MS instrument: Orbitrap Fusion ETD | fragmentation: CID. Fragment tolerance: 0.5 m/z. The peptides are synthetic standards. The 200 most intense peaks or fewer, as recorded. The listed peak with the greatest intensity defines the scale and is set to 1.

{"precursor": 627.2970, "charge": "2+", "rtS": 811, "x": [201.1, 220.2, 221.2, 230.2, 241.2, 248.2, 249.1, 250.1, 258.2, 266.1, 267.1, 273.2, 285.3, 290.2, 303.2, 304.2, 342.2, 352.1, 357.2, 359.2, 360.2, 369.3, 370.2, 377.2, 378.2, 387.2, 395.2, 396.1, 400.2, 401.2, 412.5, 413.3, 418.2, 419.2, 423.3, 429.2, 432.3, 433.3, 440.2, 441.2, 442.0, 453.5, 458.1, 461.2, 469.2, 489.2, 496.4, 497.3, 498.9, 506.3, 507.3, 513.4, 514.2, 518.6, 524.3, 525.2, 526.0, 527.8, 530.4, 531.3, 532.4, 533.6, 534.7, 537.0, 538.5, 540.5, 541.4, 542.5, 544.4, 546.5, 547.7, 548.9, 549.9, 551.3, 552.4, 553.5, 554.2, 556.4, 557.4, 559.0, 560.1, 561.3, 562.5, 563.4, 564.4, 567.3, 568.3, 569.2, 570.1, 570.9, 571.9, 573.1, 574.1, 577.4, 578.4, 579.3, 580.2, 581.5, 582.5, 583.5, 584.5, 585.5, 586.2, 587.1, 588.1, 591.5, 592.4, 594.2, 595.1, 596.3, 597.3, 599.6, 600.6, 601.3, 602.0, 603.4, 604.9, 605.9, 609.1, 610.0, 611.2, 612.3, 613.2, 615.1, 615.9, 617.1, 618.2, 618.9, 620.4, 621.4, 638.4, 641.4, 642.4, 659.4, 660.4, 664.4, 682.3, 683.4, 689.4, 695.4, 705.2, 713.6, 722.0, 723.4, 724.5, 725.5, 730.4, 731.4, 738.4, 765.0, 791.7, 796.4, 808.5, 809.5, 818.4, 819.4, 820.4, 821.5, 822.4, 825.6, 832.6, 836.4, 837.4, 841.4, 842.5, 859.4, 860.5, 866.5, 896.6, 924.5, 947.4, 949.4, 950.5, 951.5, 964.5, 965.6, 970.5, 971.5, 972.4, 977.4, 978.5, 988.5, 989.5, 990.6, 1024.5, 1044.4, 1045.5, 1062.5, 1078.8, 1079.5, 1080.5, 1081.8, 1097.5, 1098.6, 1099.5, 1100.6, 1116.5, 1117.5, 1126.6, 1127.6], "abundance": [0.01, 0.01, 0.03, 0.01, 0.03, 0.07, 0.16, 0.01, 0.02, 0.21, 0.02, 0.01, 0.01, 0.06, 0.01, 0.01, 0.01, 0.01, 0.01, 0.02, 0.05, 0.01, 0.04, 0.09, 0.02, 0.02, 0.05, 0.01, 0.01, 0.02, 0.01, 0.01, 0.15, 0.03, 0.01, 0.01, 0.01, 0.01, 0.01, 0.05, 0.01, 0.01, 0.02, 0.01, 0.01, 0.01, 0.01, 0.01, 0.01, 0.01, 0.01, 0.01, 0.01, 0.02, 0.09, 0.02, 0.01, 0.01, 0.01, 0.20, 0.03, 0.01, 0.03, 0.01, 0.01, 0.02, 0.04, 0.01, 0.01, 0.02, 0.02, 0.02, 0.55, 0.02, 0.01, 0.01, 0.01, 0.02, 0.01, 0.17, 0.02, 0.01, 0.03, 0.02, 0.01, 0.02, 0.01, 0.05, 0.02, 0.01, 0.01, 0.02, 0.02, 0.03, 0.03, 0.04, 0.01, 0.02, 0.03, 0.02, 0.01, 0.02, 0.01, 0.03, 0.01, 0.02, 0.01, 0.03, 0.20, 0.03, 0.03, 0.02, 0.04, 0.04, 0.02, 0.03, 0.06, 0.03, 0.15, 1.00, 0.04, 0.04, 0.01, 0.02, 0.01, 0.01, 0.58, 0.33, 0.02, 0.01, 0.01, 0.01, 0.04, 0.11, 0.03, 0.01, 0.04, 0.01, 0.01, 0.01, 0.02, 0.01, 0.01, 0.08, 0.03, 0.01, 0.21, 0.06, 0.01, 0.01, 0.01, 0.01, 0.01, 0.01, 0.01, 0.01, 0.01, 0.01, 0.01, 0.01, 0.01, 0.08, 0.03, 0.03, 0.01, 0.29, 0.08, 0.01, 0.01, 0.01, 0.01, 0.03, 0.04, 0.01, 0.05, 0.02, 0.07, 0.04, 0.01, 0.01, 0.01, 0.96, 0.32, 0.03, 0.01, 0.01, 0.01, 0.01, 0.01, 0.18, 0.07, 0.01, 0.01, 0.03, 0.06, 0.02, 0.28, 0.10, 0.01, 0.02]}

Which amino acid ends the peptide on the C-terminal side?
R, that is, arginine.

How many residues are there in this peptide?
Length: 10 residues.

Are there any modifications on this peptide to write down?
None to report.

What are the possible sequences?
HQEEAQLQDR, probability 0.99

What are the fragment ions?
248.2 is b2-H2O | 249.1 is b2-NH3 | 266.1 is b2 | 290.2 is y2 | 377.2 is b3-H2O | 395.2 is b3 | 396.1 is b3 isotope | 418.2 is y3 | 419.2 is y3 isotope | 524.3 is b4 | 525.2 is b4 isotope | 531.3 is y4 | 532.4 is y4 isotope | 549.9 is y9-H2O^2 | 559.0 is y9^2 | 595.1 is b5 | 596.3 is b5 isotope | 618.2 is prec-H2O^2 | 642.4 is y5-NH3 | 659.4 is y5 | 660.4 is y5 isotope | 723.4 is b6 | 724.5 is b6 isotope | 730.4 is y6 | 731.4 is y6 isotope | 836.4 is b7 | 837.4 is b7 isotope | 841.4 is y7-H2O | 842.5 is y7-H2O isotope | 859.4 is y7 | 860.5 is y7 isotope | 964.5 is b8 | 965.6 is b8 isotope | 970.5 is y8-H2O | 988.5 is y8 | 989.5 is y8 isotope | 1079.5 is b9 | 1080.5 is b9 isotope | 1098.6 is y9-H2O | 1099.5 is y9-NH3 | 1100.6 is y9-NH3 isotope | 1116.5 is y9 | 1117.5 is y9 isotope